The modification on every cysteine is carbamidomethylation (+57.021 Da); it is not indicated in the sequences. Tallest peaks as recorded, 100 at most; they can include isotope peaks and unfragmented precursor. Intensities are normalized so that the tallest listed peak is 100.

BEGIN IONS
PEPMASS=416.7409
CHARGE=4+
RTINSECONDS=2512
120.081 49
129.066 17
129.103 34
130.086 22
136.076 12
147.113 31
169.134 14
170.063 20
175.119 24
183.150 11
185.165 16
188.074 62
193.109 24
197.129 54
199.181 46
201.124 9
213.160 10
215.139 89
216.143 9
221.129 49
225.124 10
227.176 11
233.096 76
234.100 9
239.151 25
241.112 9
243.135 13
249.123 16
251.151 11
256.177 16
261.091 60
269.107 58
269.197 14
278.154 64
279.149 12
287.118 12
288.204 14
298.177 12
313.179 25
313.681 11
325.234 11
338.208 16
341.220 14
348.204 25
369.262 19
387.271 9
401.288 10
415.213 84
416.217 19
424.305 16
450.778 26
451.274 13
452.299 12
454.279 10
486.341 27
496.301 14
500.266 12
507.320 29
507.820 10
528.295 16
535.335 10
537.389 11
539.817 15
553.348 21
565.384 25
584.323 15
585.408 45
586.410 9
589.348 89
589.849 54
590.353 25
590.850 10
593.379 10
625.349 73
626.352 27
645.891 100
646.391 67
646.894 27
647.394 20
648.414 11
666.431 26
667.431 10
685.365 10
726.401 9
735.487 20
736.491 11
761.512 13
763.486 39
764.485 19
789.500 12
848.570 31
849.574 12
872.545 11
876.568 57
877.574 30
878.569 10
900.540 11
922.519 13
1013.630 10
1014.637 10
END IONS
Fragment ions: 147.11 [y1], 278.15 [y2], 528.30 [y4], 625.35 [y5], 313.18 [y5²⁺], 726.40 [y6], 922.52 [y8], 539.82 [y9²⁺], 589.35 [y10²⁺], 645.89 [y11²⁺], 261.09 [b2], 129.10 [y1-H2O], 130.09 [y1-NH3], 233.10 [a2], 298.18 [int PVT], 348.20 [int PIH], 369.26 [int IVR], 452.30 [int VRPV], 454.28 [int RPVT], 234.10 [a2+i], 313.68 [y5²⁺+i], 589.85 [y10²⁺+i], 590.35 [y10²⁺+2i], 590.85 [y10²⁺+3i], 626.35 [y5+i], 646.39 [y11²⁺+i], 646.89 [y11²⁺+2i], 647.39 [y11²⁺+3i]
Top hit: MEIIVRPVTPIHMK
Confidence in the match: confident
Other contenders: nothing close
Modified residues: none
Chemical formula: C75H130N20O18S2
Order not shown by the fragments: M1-E2, P7-V8, I11-H12

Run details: The runs appear to be proteomic (1 µg total) injections of what may be sand samples, possibly extracted with acetic acid. They fall into two groups (e1 and e2) with three runs each. Protease used: trypsin. Note that fragmentation was by HCD.